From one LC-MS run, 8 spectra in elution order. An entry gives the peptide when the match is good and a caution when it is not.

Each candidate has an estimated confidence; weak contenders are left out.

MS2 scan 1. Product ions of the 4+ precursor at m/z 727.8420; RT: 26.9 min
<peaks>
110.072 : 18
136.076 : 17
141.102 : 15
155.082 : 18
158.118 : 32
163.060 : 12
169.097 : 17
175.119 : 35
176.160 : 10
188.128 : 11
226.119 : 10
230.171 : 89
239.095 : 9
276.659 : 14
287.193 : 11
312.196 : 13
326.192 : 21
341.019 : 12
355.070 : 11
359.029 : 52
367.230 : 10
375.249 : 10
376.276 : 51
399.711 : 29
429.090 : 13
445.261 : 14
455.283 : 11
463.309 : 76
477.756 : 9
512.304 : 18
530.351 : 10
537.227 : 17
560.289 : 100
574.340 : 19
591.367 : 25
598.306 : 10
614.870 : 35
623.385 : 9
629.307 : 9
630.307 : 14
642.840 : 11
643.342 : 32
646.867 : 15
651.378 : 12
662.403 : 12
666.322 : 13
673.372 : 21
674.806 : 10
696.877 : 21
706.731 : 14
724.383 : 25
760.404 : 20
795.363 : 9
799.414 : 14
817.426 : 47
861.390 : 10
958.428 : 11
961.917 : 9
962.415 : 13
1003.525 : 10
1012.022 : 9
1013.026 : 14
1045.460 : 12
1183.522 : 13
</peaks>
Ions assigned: Imm-H (110.07) | Imm-Y (136.08) | y1 (175.12) | internal GPA (226.12) | whole tag (230.17) | b2 (445.26) | b3 (560.29) | y5 (666.32) | b4 (673.37) | b5 (760.40) | y6 (795.36) | b6-H2O (799.41) | b6 (817.43) | y7 (958.43) | y17++ (961.92) | y17++ 13C (962.42) | y8 (1045.46)
Sequences that fit: {"[TMT6plex]-SQDLSGPASN[Deamidated]GGVSHTHSYEAQYER at M+1": "90%"}
Matched intensity: 35%
Order not fixed by the main ion series: S1-Q2, P7-A8, S9-H17, A21-E24

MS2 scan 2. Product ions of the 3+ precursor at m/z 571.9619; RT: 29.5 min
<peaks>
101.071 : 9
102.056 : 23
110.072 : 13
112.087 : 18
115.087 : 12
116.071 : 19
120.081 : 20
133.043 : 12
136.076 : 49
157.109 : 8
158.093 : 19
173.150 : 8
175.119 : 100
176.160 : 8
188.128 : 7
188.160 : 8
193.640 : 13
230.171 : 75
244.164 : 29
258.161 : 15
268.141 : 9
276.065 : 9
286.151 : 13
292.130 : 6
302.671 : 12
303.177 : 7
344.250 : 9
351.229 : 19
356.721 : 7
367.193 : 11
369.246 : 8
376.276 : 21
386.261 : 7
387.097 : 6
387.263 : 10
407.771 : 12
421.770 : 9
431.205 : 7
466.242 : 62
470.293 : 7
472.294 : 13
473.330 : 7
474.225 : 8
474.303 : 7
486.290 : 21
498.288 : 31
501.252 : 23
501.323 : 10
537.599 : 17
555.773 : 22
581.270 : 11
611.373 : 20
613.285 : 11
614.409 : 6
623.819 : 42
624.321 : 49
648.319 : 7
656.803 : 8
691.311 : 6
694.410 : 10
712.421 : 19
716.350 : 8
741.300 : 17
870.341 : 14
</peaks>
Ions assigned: Imm-Q (101.07) | Imm-E (102.06) | Imm-R-NH3 (112.09) | Imm-C(cam) (133.04) | Imm-Y (136.08) | y1-H2O (157.11) | y1-NH3 (158.09) | y1 (175.12) | b1++ (193.64) | whole tag (230.17) | b2++ (258.16) | internal C[Carbamidomethyl]D (276.07) | y2-NH3 (286.15) | internal YQ (292.13) | y2 (303.18) | b5++ (421.77) | y3 (466.24) | b6++ (486.29) | b2-NH3 (498.29) | y4 (581.27) | b3-NH3 (611.37) | b8++ (623.82) | b8++ 13C (624.32) | b4-NH3 (712.42) | y5 (741.30) | y6 (870.34)
Sequences that fit: {"[TMT6plex]-RELTLEC[Carbamidomethyl]DYQR at M+2": "99%"}
Matched intensity: 61%
Order not fixed by the main ion series: L3-L5

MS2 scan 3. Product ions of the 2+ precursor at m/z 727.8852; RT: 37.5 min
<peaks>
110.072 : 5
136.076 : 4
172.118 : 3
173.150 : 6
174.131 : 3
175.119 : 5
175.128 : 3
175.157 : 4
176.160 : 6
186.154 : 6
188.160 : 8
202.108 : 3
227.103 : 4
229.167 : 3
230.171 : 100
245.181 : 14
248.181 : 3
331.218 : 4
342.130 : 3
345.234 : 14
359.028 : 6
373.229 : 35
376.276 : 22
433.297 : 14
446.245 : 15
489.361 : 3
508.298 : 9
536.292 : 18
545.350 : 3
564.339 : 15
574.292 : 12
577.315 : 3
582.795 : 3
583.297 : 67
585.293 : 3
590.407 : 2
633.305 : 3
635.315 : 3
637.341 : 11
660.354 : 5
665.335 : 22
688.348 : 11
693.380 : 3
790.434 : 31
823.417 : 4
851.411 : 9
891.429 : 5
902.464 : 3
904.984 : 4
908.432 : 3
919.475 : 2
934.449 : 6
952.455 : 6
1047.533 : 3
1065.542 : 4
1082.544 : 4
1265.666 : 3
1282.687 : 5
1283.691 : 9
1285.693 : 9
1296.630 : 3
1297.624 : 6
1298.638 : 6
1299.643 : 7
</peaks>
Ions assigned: Imm-Y (136.08) | whole tag (230.17) | a1 (345.23) | b1 (373.23) | y1 (376.28) | y2 (433.30) | a2 (508.30) | b2 (536.29) | y3 (564.34) | a3 (637.34) | b3 (665.34) | y4 (693.38) | y5 (790.43) | b5 (891.43) | y6 (919.48) | y7 (1082.54)
Sequences that fit: {"[TMT6plex]-E[Methyl]YEPEMGK[TMT6plex]": "90%"}
Matched intensity: 50%
Order not fixed by the main ion series: none

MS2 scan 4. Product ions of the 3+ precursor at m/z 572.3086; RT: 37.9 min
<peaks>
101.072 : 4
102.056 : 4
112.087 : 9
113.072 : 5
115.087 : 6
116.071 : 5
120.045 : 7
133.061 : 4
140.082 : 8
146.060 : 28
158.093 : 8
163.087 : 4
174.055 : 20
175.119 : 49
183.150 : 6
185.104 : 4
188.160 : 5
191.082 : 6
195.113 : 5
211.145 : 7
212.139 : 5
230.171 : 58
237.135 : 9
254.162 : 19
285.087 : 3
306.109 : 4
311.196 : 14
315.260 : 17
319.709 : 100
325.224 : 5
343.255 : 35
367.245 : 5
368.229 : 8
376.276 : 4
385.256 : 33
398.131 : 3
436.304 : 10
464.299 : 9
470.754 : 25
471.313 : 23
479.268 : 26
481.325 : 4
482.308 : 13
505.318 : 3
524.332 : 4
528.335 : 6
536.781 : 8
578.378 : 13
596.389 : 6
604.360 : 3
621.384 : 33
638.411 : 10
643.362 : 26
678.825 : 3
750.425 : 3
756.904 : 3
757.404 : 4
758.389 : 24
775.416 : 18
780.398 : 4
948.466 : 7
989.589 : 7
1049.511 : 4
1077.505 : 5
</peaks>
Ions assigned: Imm-Q (101.07) | Imm-E (102.06) | Imm-R-NH3 (112.09) | y1-NH3 (158.09) | y1 (175.12) | internal PL-CO (183.15) | internal PL (211.15) | whole tag (230.17) | internal PR (254.16) | internal DW[Trp->Kynurenin] (306.11) | y5-NH3++ (311.20) | a1 (315.26) | y5++ (319.71) | b1 (343.26) | y3-H2O (367.25) | y3-NH3 (368.23) | y3 (385.26) | internal PRPL (464.30) | y7-NH3++ (470.75) | b2 (471.31) | y7++ (479.27) | y4-NH3 (524.33) | b3 (528.34) | y8++ (536.78) | y5-NH3 (621.38) | y5 (638.41) | b4 (643.36) | y6-NH3 (750.43) | b5 (758.39) | b6 (948.47) | a7 (1049.51) | b7 (1077.51)
Sequences that fit: {"[TMT6plex]-IQGDDW[Trp->Kynurenin]EPRPLR": "90%"}
Matched intensity: 72%
Order not fixed by the main ion series: P8-R9, P10-L11

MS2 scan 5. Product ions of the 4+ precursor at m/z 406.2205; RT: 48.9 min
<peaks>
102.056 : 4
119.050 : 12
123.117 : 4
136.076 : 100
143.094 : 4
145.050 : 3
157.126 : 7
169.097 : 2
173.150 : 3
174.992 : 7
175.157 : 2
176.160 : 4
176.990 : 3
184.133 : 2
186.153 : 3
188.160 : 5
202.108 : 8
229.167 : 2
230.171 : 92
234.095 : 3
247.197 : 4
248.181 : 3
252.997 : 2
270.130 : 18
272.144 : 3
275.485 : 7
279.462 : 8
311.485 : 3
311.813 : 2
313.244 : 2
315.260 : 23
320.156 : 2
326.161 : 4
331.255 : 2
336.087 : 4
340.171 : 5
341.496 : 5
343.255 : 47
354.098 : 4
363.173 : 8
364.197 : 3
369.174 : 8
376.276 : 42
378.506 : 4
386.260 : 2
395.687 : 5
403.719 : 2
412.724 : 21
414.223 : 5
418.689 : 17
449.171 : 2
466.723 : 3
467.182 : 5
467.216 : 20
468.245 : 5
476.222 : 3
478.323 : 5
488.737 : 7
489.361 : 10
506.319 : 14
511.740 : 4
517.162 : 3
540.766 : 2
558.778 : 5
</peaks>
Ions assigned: no assignments
Sequences that fit: no reliable match

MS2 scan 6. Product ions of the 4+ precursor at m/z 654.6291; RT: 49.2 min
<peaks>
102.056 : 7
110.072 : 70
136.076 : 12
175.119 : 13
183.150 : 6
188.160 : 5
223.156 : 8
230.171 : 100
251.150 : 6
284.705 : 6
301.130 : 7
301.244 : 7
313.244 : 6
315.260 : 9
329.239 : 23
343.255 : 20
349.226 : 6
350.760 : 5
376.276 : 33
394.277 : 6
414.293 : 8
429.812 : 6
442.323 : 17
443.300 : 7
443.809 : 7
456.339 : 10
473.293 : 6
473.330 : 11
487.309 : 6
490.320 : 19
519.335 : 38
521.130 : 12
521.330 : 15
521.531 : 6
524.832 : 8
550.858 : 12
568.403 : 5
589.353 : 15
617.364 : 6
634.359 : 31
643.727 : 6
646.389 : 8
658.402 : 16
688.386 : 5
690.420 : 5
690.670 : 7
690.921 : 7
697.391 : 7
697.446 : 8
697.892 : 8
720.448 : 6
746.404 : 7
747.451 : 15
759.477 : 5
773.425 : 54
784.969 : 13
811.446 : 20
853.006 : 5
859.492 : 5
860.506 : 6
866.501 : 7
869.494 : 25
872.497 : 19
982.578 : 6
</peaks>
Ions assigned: Imm-E (102.06) | Imm-H (110.07) | Imm-Y (136.08) | internal HI-CO (223.16) | whole tag (230.17) | internal HI (251.15) | internal YH (301.13) | a1 (315.26) | b1 (343.26) | y1 (376.28) | b2 (456.34) | internal K[TMT6plex]E (487.31) | y2 (519.34) | internal PIK[TMT6plex] (568.40) | y3 (634.36) | b4 (658.40) | internal PIK[TMT6plex]E (697.45) | b9++ (720.45) | y4 (747.45) | b5 (773.43) | b10++ (784.97) | internal PIK[TMT6plex]EY (860.51) | b11++ (866.50) | b6 (872.50)
Sequences that fit: {"[TMT6plex]-ILSDDVPIK[TMT6plex]EYHIDE[Methyl]K[TMT6plex]": "90%"}
Matched intensity: 58%
Order not fixed by the main ion series: S3-D4, P7-K9

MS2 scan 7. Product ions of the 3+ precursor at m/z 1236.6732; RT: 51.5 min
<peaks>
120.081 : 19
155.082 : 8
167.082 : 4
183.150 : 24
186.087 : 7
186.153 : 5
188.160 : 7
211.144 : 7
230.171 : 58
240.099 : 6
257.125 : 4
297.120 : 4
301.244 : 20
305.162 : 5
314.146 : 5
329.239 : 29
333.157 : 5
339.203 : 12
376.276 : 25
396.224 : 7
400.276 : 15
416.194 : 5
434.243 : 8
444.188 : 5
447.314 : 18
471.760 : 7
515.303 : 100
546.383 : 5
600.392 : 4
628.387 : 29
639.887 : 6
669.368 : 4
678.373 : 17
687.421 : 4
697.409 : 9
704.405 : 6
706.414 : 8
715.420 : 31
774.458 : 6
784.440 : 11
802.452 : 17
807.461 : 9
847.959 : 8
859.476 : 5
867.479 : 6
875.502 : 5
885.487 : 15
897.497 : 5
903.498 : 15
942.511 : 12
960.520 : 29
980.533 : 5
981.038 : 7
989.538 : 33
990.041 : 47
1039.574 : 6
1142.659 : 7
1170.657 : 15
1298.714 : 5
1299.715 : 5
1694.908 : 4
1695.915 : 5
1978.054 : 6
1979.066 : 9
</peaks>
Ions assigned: Imm-F (120.08) | internal GP (155.08) | internal PI-CO (183.15) | internal QG (186.09) | internal PI (211.14) | whole tag (230.17) | internal QGA (257.13) | a1 (301.24) | internal QGAG (314.15) | b1 (329.24) | internal GAGF (333.16) | internal PIQ (339.20) | y1 (376.28) | internal GPIQ (396.22) | b2 (400.28) | y2 (447.31) | b3 (515.30) | y3 (546.38) | a4 (600.39) | b4 (628.39) | y7++ (639.89) | a5 (687.42) | b5-H2O (697.41) | y8++ (704.41) | y4 (706.41) | b5 (715.42) | a6 (774.46) | b6-H2O (784.44) | b6 (802.45) | y5 (807.46) | y11++ (847.96) | a7 (875.50) | b7-H2O (885.49) | y12++ (897.50) | b7 (903.50) | b8-H2O (942.51) | b8 (960.52) | y14-H2O++ (980.53) | y14-H2O++ 13C (981.04) | y14++ (989.54) | y14++ 13C (990.04) | a10 (1142.66) | b10 (1170.66) | b11 (1298.71) | b11 13C (1299.72) | y11 (1694.91) | y11 13C (1695.92) | y14 (1978.05) | y14 13C (1979.07)
Sequences that fit: {"[TMT6plex]-VADLSSTGPIQGAGFVPSVGTEENK[TMT6plex]TC[Carbamidomethyl]VAK[TMT6plex] at M+1": "99%"}
Matched intensity: 89%
Order not fixed by the main ion series: P9-I10, G12-V16, P17-S18, G20-E22, N24-K25

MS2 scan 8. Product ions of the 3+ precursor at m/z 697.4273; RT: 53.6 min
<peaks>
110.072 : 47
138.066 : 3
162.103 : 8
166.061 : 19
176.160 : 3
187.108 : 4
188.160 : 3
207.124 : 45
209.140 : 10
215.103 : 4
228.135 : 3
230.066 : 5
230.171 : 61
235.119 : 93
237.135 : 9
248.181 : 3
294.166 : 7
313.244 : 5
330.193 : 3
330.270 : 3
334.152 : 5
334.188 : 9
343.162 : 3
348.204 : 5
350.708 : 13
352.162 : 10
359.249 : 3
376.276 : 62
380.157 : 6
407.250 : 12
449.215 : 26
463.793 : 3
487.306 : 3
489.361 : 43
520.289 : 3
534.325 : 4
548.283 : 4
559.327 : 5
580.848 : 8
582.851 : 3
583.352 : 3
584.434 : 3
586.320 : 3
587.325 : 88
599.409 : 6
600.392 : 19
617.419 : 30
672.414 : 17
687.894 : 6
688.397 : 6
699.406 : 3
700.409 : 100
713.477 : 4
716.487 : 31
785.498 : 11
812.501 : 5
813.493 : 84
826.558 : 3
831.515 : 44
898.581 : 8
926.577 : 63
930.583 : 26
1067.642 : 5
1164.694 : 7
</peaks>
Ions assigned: Imm-H (110.07) | internal VD-CO (187.11) | internal PH-CO (207.12) | internal HV-CO (209.14) | internal VD (215.10) | internal VQ (228.14) | whole tag (230.17) | internal PH (235.12) | internal HV (237.14) | b2++ (294.17) | internal PHV (334.19) | internal DVQ (343.16) | internal LPH (348.20) | b3++ (350.71) | internal HVD (352.16) | y1-NH3 (359.25) | y1 (376.28) | b4++ (407.25) | internal PHVD (449.22) | b5++ (463.79) | y2 (489.36) | y7++ (534.33) | internal PHVDV (548.28) | a2 (559.33) | b7++ (580.85) | y8++ (582.85) | y8++ 13C (583.35) | b2 (587.33) | y3-H2O (599.41) | y3-NH3 (600.39) | y3 (617.42) | a3 (672.41) | b9++ (687.89) | b9++ 13C (688.40) | b3 (700.41) | y4 (716.49) | a4 (785.50) | b4 (813.49) | y5 (831.52) | a5 (898.58) | b5 (926.58) | y6 (930.58) | y7 (1067.64) | y8 (1164.69)
Sequences that fit: {"[TMT6plex]-EK[Succinyl]LILPHVDVQLK[TMT6plex]": "90%"}
Matched intensity: 92%
Order not fixed by the main ion series: E1-K2

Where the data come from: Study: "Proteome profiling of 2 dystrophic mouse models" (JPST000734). Organism(s): Mus musculus. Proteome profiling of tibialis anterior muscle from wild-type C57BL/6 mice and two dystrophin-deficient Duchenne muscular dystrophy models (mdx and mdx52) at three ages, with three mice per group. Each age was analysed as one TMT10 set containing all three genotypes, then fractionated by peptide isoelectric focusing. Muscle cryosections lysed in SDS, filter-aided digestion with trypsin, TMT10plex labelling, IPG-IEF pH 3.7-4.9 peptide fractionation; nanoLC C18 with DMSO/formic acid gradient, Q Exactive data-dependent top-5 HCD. Sample details: strain: C57BL/6 background; material: tibialis anterior muscle; health: mixed: healthy and Duchenne muscular dystrophy models; time: 16 weeks of age; multiplexed genotypes: wild type, mdx, mdx52 (3 mice each); fraction: IEF fraction 57. Digestion protease: trypsin. Acquisition details: instrument Q Exactive, fragmentation HCD.